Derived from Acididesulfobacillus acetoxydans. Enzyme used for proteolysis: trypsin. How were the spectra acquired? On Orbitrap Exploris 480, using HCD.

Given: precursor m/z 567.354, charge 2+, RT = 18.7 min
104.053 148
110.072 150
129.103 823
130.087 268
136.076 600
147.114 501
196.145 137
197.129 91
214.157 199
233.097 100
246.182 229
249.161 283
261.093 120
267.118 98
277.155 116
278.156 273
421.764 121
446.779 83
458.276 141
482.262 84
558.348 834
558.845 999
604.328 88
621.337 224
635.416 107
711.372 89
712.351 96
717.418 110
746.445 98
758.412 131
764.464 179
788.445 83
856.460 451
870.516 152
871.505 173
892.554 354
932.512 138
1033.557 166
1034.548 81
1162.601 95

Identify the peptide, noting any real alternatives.
QIKELYLVK
Confidence in the match: 0.99
Could also be: nothing close

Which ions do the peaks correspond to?
mz,ion
129.103,y1-H2O
130.087,y1-NH3
136.076,Y immonium
147.114,y1
214.157,a2
246.182,y2
446.779,y7++
482.262,b4-NH3
558.348,parent-H2O++
558.845,parent-NH3++
635.416,y5
746.445,y6-H2O
758.412,b6-NH3
764.464,y6
870.516,b7-H2O
871.505,b7-NH3
892.554,y7
Probable second peptide in the scan: IYMEETGSALEEAKK (3+, m/z 566.95): b2 277.155, y6 717.418, y9 932.512, y10 1033.557, y11 1162.601